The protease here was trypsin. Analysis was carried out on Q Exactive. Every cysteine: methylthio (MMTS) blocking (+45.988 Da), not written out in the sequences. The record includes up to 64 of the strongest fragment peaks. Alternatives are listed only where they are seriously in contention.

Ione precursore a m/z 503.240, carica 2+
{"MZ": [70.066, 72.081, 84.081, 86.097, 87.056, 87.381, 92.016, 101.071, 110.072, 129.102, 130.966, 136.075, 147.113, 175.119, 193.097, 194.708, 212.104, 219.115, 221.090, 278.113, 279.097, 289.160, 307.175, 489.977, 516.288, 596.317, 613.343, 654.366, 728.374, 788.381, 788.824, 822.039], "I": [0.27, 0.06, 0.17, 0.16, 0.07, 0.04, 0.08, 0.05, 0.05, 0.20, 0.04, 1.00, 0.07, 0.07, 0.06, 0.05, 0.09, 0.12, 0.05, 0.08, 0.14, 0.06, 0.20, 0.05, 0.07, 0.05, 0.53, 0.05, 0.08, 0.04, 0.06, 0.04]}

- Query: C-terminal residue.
  Arginine, written R.

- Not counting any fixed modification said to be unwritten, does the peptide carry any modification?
  No, there is none to report.

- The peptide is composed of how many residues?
  Its length is 9 residues.

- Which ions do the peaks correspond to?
  70.07: imm P, 86.10: imm L/I, 87.06: a2, 136.08: imm Y, 175.12: y1, 193.10: internal GY-CO, 212.10: internal PN, 221.09: internal GY, 278.11: b3, 279.10: internal YD, 289.16: y2, 307.18: y5^2, 516.29: y4, 596.32: y5-NH3, 613.34: y5, 728.37: y6

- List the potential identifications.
  GGYDPNLNR
Chance of being right: 99%

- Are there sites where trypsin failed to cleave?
  It has none.

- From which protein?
  Collagen alpha-5(IV) chain (LOC103516383, A0A3Q0J7C4), residues 1243 to 1251.